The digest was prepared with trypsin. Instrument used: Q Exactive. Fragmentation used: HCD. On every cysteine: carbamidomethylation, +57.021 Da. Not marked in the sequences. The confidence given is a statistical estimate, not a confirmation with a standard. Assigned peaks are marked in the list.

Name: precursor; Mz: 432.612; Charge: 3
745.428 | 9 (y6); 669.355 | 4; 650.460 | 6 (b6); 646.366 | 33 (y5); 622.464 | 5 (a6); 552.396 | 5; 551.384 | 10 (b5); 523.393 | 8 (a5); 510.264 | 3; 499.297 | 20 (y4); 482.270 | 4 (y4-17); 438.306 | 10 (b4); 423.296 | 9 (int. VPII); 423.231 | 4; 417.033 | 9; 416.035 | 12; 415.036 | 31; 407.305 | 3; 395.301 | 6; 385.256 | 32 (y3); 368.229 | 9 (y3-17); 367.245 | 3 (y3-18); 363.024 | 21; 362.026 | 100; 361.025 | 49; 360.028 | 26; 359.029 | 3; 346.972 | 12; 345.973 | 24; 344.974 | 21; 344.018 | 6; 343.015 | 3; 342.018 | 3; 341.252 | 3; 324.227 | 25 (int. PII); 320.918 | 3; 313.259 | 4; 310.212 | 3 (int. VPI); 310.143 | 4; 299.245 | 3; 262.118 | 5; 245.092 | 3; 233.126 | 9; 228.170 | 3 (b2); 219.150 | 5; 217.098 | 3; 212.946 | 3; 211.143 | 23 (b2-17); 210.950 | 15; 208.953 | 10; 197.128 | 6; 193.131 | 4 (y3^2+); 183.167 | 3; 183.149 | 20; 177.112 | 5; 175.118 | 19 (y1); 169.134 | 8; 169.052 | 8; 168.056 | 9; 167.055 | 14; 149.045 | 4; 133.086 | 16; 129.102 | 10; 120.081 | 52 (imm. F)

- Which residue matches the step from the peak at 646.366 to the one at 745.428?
  Taking the difference yields 99.062, in agreement with valine (V), residue mass 99.068.

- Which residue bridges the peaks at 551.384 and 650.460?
  The peaks are 99.076 apart, matching valine (V) with residue mass 99.068.

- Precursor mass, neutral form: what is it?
  By the relation M = (m/z − 1.00728) × 3, M is 1294.814 Da.

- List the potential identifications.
  KVPIIVFNPLR
Est. probability: 99%